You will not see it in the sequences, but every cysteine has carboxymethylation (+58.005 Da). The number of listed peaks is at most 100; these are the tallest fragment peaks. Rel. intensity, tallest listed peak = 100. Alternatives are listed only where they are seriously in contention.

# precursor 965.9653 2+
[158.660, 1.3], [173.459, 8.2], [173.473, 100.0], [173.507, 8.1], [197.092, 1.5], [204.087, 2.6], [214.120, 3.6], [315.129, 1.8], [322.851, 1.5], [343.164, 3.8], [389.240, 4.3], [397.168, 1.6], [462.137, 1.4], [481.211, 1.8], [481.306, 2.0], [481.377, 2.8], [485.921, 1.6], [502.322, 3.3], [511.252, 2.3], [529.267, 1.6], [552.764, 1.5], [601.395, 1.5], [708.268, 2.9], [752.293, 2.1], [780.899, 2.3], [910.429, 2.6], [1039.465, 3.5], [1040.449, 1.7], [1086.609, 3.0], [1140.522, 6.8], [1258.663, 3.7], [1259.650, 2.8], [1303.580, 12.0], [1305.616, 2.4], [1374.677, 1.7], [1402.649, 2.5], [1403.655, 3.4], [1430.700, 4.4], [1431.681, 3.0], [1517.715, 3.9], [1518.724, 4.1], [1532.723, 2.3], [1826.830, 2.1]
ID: VNEASGDGDGEDAIVILEK, 0.90
Modifications: none
Formula: C80H131N21O34
Precursor error: -0.4 ppm
Backbone bonds with an ion: 9 of 18
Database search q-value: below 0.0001
Fragment annotation: 389.24 is y3+; 502.32 is y4+; 601.40 is y5+; 1086.61 is y10+; 1258.66 is y12+; 1430.70 is y14+; 1517.72 is y15+; 214.12 is b2+; 343.16 is b3+; 197.09 is b2-NH3+; 397.17 is b4-NH3+; 1518.72 is y15+ isotope

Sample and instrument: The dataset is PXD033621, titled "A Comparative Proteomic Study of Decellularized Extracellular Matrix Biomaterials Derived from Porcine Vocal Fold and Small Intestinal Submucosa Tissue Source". Sample species: Sus scrofa. Sample conditions: material: vocal fold; treatment: native (not decellularized). Proteolytic enzyme: trypsin. MS instrument: Orbitrap Fusion.